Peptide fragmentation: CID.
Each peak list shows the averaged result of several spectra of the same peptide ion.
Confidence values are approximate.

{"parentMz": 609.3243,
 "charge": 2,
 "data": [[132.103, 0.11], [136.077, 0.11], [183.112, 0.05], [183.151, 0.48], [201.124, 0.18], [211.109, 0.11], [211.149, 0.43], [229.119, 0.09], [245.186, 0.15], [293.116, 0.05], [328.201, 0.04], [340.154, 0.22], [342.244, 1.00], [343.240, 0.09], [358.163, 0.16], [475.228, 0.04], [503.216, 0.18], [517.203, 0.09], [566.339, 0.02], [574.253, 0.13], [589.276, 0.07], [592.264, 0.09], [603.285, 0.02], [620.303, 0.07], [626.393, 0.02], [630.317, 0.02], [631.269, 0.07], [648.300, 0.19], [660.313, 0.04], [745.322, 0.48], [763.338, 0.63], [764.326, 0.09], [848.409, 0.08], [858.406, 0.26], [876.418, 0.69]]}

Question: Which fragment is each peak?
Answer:
132.103  y1 +I
245.186  y2 +L
342.244  y3 +P
626.393  y7
229.119  b2 +EV
358.163  b3 +E
592.264  b5 +YA
763.338  b8 +GGG
876.418  b9 +L
211.109  b2-H2O
340.154  b3-H2O
503.216  b4-H2O
574.253  b5-H2O
631.269  b6-H2O
745.322  b8-H2O
858.406  b9-H2O
201.124  a2
183.151  LP-CO internal
211.149  LP internal
293.116  EY internal
136.077  immonium Y

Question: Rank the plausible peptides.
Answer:
- EVEYAGGGLPLI - 99%

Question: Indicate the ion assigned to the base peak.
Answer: m/z 342.244: y3, the last 3 residues (PLI), charge 1+.

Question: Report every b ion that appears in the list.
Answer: b2, b3, b5, b8 and b9.

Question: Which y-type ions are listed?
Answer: y1, y2, y3 and y7.

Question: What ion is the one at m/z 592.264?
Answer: At m/z 592.264: b5, corresponding to the first 5 residues (EVEYA), charge 1+.